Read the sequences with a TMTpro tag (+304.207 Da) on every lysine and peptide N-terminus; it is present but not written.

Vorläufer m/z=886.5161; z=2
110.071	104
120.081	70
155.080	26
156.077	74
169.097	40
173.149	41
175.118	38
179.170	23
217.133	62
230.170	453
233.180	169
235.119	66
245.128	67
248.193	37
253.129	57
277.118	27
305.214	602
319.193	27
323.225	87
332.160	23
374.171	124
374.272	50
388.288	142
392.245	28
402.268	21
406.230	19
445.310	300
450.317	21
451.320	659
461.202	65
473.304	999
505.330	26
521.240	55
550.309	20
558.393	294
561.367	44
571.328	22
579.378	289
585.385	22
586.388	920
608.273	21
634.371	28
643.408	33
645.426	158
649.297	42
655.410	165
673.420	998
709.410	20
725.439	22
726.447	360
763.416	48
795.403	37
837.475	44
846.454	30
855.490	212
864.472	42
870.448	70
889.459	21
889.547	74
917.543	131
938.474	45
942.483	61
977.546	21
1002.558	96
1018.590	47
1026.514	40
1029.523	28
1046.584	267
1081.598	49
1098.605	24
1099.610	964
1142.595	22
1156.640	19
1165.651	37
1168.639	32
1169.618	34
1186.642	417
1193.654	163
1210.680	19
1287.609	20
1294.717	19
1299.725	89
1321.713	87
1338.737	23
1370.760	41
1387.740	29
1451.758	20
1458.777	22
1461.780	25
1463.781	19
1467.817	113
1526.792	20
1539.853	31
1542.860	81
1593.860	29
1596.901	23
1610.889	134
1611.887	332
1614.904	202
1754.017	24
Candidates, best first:
  PALSPFEFQK (99%)
Theoretical neutral mass: 1771.0166 Da
Bonds covered: 9 of 9
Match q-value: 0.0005
Source protein: Laminin subunit gamma-1 (Lamc1, P02468)
Protein positions: 635-644
Taxon: Mus musculus
Measured neutral mass: 1771.018 Da
Order taken from the database: none
Peak annotations: 451.32 y1, 579.38 y2, 726.45 y3, 855.49 y4, 1002.56 y5, 1099.61 y6, 550.31 y6++, 1186.64 y7, 1299.73 y8, 1370.76 y9, 402.27 b1, 473.30 b2, 586.39 b3, 673.42 b4, 917.54 b6, 1046.58 b7, 1193.65 b8, 1321.71 b9, 561.37 y2-H2O, 837.48 y4-H2O, 1081.60 y6-H2O, 1168.64 y7-H2O, 1169.62 y7-NH3, 655.41 b4-H2O, 374.27 a1, 445.31 a2, 558.39 a3, 645.43 a4, 889.55 a6, 1018.59 a7, 1165.65 a8, 217.13 internal PF-CO, 245.13 internal PF, 277.12 internal FE, 332.16 internal SPF, 374.17 internal PFE, 461.20 internal SPFE, 521.24 internal PFEF, 649.30 internal PFEFQ, 120.08 F immonium, 305.21 cleaved tag

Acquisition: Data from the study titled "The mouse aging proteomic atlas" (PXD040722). The sample comes from Mus musculus. Sample conditions: strain: C57BL/6J; genotype: wild type; mixed in run: ages 6, 15, 24 and 30 months. The protein sample was treated with trypsin for digestion. Acquisition instrument: Orbitrap Fusion Lumos.